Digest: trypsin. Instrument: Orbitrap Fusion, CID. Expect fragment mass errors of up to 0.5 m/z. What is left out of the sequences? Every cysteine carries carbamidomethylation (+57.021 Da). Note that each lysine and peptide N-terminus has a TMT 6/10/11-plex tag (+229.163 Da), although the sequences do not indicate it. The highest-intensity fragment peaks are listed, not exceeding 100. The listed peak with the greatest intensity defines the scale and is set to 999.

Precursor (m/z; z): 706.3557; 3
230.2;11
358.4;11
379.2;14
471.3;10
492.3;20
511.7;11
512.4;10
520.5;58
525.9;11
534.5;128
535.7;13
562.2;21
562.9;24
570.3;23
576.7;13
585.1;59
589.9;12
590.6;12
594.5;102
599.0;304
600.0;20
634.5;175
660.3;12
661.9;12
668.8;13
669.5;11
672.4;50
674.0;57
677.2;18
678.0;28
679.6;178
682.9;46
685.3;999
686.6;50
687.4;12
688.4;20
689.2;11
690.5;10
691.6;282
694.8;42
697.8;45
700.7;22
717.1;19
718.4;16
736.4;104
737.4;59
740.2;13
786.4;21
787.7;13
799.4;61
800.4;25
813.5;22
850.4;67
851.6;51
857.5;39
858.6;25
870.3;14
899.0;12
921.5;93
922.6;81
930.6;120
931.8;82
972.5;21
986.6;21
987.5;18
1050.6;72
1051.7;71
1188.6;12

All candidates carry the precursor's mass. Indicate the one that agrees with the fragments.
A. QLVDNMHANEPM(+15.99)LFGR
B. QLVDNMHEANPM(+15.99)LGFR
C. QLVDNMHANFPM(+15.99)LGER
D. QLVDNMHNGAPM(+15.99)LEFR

B, that is, QLVDNMHEANPM(+15.99)LGFR.

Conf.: 99%
Explained peaks: 736.4 = y6+, 850.4 = y7+, 921.5 = y8+, 594.5 = y10++, 570.3 = b3+, 685.3 = b4+, 799.4 = b5+, 930.6 = b6+, 534.5 = b7++, 599.0 = b8++, 634.5 = b9++, 691.6 = b10++, 813.5 = b12++, 737.4 = y6+ 13C, 800.4 = b5+ 13C, 931.8 = b6+ 13C